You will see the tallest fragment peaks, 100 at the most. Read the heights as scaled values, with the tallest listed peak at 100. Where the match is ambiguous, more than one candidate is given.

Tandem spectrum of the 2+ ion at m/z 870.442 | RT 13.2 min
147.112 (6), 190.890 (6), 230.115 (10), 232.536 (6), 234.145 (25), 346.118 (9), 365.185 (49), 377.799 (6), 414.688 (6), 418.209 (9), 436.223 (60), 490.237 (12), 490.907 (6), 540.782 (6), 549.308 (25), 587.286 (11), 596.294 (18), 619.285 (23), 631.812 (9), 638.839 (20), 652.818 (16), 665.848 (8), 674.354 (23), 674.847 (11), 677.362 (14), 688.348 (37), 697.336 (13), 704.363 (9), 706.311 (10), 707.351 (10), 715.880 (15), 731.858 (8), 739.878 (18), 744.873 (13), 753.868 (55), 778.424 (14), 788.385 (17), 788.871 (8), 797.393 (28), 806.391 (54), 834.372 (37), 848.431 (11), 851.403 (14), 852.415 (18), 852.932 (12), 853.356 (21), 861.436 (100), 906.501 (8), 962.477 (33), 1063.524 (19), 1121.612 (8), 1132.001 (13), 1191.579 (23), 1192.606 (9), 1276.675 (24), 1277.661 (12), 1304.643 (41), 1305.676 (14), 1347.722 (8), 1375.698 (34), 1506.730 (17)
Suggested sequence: RFGEESQKTQIAMSK - 0.99
Modifications: none; Elemental formula: C73H122N22O25S; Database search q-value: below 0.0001; Protein: Butyryl-CoA dehydrogenase (Celly_2543, F0RIL6); Protein's organism: Cellulophaga lytica; Neutral mass: 1738.869 Da
Annotation: y1 at 147.112, y2 at 234.145, y3 at 365.185, y4 at 436.223, y5 at 549.308, y6 at 677.362, y7 at 778.424, y8 at 906.501, y10 at 1121.612, b4 at 490.237, b5 at 619.285, b6 at 706.311, b7 at 834.372, b8 at 962.477, b9 at 1063.524, b10 at 1191.579, b10 2+ at 596.294, b11 at 1304.643, b12 at 1375.698, b12 2+ at 688.348, b13 at 1506.730, b13 2+ at 753.868, b14 2+ at 797.393, y4-H2O at 418.209, b10-H2O 2+ at 587.286, b13-H2O 2+ at 744.873, b14-H2O 2+ at 788.385, b14-NH3 2+ at 788.871, prec-H2O 2+ at 861.436, int TQ at 230.115

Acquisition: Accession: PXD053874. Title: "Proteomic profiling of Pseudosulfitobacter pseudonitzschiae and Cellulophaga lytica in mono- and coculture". The study's record names Cellulophaga lytica and Pseudosulfitobacter pseudonitzschiae. Experimental condition: material: cells from agar colonies; medium: RMAR agar (1.2% agar). Digestion enzyme: trypsin. Instrument: Orbitrap Exploris 480, HCD.